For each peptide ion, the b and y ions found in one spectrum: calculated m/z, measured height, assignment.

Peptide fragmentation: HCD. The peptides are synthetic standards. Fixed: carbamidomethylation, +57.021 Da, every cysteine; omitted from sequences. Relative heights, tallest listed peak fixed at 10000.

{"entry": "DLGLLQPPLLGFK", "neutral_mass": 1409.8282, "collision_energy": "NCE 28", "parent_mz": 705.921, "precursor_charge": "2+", "mz": [147.1128, 229.1183, 286.1397, 294.1812, 337.7154, 351.2027, 386.2418, 399.2238, 450.2711, 464.2867, 506.8131, 512.3079, 577.3708, 640.3665, 674.4236, 737.4192, 771.4763, 899.5349, 947.5560, 1012.6190, 1060.6401, 1125.7030, 1182.7245], "intensity": [152, 676, 4348, 150, 26, 352, 85, 3467, 34, 236, 105, 1820, 29, 954, 339, 34, 10000, 2302, 23, 2886, 73, 131, 396], "assignment": ["y1", "b2", "b3", "y2", "y6^2+", "y3", "y7^2+", "b4", "y8^2+", "y4", "y9^2+", "b5", "y5", "b6", "y6", "b7", "y7", "y8", "b9", "y9", "b10", "y10", "y11"]}

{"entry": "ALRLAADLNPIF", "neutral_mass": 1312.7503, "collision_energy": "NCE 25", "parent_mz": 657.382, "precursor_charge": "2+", "mz": [166.0863, 185.1284, 279.1703, 341.2296, 356.2110, 376.2231, 412.7531, 454.3136, 469.7745, 490.2660, 518.3009, 525.3508, 574.8430, 596.3879, 711.4148, 789.4141, 824.4988, 938.5418, 1035.5946, 1148.6786], "intensity": [183, 51, 215, 85, 56, 3044, 318, 42, 2651, 282, 2732, 186, 280, 269, 646, 24, 936, 10000, 52, 141], "assignment": ["y1", "b2", "y2", "b3", "b7^2+", "y3", "b8^2+", "b4", "b9^2+", "y4", "b10^2+", "b5", "b11^2+", "b6", "b7", "y7", "b8", "b9", "b10", "b11"]}

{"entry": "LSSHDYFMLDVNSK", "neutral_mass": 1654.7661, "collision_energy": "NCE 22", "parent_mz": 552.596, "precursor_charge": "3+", "mz": [147.1128, 338.1872, 348.1878, 403.7075, 425.6901, 447.2562, 491.2104, 547.7524, 558.7733, 562.2831, 605.2659, 675.3672, 703.3046, 728.3323, 771.8483, 806.4077, 850.3730, 953.4761, 981.4135], "intensity": [223, 2483, 669, 1632, 877, 1501, 1517, 1188, 253, 8076, 773, 10000, 1051, 854, 1300, 3230, 5903, 235, 4543], "assignment": ["y1", "y6^2+", "y3", "y7^2+", "b7^2+", "y4", "b8^2+", "b9^2+", "y9^2+", "y5", "b10^2+", "y6", "b6", "y12^2+", "y13^2+", "y7", "b7", "y8", "b8"]}

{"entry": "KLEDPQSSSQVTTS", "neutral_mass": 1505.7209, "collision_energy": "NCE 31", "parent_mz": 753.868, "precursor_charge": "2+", "mz": [106.0499, 207.0975, 242.1863, 308.1452, 371.2289, 399.7032, 407.2137, 443.2193, 486.2558, 486.7353, 550.7646, 600.2988, 650.8226, 701.3464, 711.3672, 798.3992, 885.4312, 972.4633, 1021.4796, 1100.5219, 1199.5902, 1300.6379], "intensity": [383, 9600, 642, 3208, 2083, 830, 531, 397, 8511, 961, 1746, 2712, 2542, 444, 3909, 3481, 3403, 2651, 604, 10000, 9131, 3062], "assignment": ["y1", "y2", "b2", "y3", "b3", "b7^2+", "y4", "b8^2+", "b4", "b9^2+", "b10^2+", "b11^2+", "b12^2+", "b13^2+", "b6", "b7", "b8", "b9", "y10", "b10", "b11", "b12"]}

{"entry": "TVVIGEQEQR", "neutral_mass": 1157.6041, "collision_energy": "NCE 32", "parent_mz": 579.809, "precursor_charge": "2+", "mz": [175.1190, 201.1234, 300.1918, 303.1775, 345.1643, 373.6750, 413.2758, 430.2170, 432.2201, 470.2973, 479.7513, 529.2855, 560.2787, 599.3399, 689.3213, 746.3428, 859.4268, 958.4952, 1057.5636], "intensity": [479, 7686, 3726, 759, 19, 32, 160, 684, 337, 27, 293, 22, 1049, 17, 832, 10000, 5942, 5342, 42], "assignment": ["y1", "b2", "b3", "y2", "y5^2+", "y6^2+", "b4", "y7^2+", "y3", "b5", "y8^2+", "y9^2+", "y4", "b6", "y5", "y6", "y7", "y8", "y9"]}

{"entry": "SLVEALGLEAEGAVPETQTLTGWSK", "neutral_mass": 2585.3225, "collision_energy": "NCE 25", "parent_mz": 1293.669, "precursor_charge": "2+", "mz": [147.1128, 234.1448, 300.1918, 420.2242, 429.2344, 477.2456, 500.2715, 578.2933, 613.3555, 670.3770, 691.3774, 783.4611, 792.4250, 912.5037, 920.4836, 983.5408, 1021.5313, 1112.5834, 1169.6049, 1240.6420, 1247.6266, 1339.7103, 1346.6951, 1417.7322, 1474.7537, 1603.7963, 1674.8334, 1803.8760, 1973.9814], "intensity": [71, 566, 102, 102, 138, 931, 760, 1026, 696, 1089, 137, 1492, 558, 1538, 144, 1089, 527, 1410, 724, 1996, 10000, 2375, 1722, 509, 1512, 836, 765, 465, 278], "assignment": ["y1", "y2", "b3", "y3", "b4", "y4", "b5", "y5", "b6", "b7", "y6", "b8", "y7", "b9", "y8", "b10", "y9", "b11", "b12", "b13", "y11", "b14", "y12", "y13", "y14", "y15", "y16", "y17", "y19"]}

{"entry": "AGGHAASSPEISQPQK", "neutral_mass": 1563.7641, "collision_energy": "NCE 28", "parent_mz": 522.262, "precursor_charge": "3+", "mz": [129.0659, 147.1128, 186.0873, 275.1714, 320.1459, 323.1462, 350.7030, 368.6723, 372.2242, 394.1833, 433.1936, 463.7507, 465.2205, 489.7356, 500.2827, 507.2667, 533.2516, 552.2525, 587.3148, 639.2845, 700.3988, 829.4414, 865.3799, 926.4942, 978.4639], "intensity": [188, 1151, 290, 256, 241, 253, 1100, 1500, 6221, 960, 1818, 10000, 1743, 792, 742, 252, 795, 1274, 8999, 6670, 6387, 1835, 5752, 865, 337], "assignment": ["b2", "y1", "b3", "y2", "b8^2+", "b4", "y6^2+", "b9^2+", "y3", "b5", "b10^2+", "y8^2+", "b6", "b11^2+", "y4", "y9^2+", "b12^2+", "b7", "y5", "b8", "y6", "y7", "b10", "y8", "b11"]}

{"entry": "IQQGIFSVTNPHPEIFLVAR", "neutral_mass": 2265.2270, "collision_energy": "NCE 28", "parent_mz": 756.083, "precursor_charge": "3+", "mz": [175.1190, 242.1499, 370.2085, 427.2299, 540.3140, 541.3113, 589.8376, 646.8591, 697.3830, 746.9172, 790.4332, 863.9674, 920.5094, 944.5564, 949.0201, 1013.0494, 1178.6681], "intensity": [692, 8979, 2053, 1879, 1021, 1329, 2399, 819, 2384, 2666, 4963, 10000, 1780, 3884, 6943, 6807, 2241], "assignment": ["y1", "b2", "b3", "b4", "b5", "y9^2+", "y10^2+", "y11^2+", "y12^2+", "y13^2+", "y14^2+", "y15^2+", "y16^2+", "y8", "y17^2+", "y18^2+", "y10"]}

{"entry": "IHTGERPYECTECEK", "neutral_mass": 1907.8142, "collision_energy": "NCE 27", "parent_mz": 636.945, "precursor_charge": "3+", "mz": [147.1128, 251.1503, 276.1554, 347.6852, 352.1979, 436.1860, 542.2645, 565.2286, 622.2798, 666.2763, 686.2870, 737.3250, 750.8083, 779.3190, 817.3403, 826.3069, 829.8429, 881.8616, 898.3723, 1215.4657], "intensity": [617, 3867, 190, 95, 422, 470, 81, 161, 144, 73, 190, 210, 200, 2015, 124, 222, 10000, 72, 378, 139], "assignment": ["y1", "b2", "y2", "b6^2+", "b3", "y3", "b9^2+", "y4", "b10^2+", "y5", "y10^2+", "b12^2+", "y11^2+", "y12^2+", "b13^2+", "y6", "y13^2+", "b14^2+", "y14^2+", "y9"]}